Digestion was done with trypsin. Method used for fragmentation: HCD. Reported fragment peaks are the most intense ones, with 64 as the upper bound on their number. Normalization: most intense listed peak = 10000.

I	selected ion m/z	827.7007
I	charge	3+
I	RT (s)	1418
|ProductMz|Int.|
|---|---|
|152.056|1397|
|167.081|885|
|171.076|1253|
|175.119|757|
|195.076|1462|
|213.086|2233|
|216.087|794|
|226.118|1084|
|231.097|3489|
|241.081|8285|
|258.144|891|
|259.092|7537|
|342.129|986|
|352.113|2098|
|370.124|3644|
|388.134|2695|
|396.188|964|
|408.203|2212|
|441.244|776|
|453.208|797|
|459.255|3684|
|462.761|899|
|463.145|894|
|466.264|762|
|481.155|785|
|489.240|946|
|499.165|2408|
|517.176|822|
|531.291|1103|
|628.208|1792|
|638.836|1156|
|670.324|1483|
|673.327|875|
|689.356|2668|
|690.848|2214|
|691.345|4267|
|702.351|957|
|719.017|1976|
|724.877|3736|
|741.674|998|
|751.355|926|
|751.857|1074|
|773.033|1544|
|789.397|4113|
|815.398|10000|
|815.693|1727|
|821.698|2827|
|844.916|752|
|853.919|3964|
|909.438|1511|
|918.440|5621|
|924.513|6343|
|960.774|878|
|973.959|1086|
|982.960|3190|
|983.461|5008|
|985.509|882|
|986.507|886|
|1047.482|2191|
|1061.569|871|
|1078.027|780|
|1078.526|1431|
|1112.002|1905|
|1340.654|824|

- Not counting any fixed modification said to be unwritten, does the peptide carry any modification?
  No modifications to list.

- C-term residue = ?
  Lysine, written K.

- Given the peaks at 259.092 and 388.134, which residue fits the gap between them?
  The two peaks differ by 129.042; this matches glutamate (E), residue mass 129.043.

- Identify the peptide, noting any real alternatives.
  1. EEEEEEEEATNTHPPASLPSQK, confident, 99%

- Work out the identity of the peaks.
  231.10 -> a2, 241.08 -> b2-H2O, 258.14 -> y2-NH3, 259.09 -> b2, 370.12 -> b3-H2O, 388.13 -> b3, 441.24 -> y4-H2O, 459.26 -> y4, 462.76 -> y9²⁺, 466.26 -> int. PPASL, 499.17 -> b4-H2O, 517.18 -> b4, 531.29 -> y10²⁺, 628.21 -> b5-H2O, 638.84 -> y12²⁺, 689.36 -> y13²⁺, 724.88 -> y14²⁺, 741.67 -> y20³⁺, 789.40 -> y15²⁺, 821.70 -> precursor-H2O³⁺, 844.92 -> y16-H2O²⁺, 853.92 -> y16²⁺, 909.44 -> y17-H2O²⁺, 918.44 -> y17²⁺, 924.51 -> y9, 973.96 -> y18-H2O²⁺, 982.96 -> y18²⁺, 983.46 -> y18²⁺ iso1, 1047.48 -> y19²⁺, 1061.57 -> y10, 1112.00 -> y20²⁺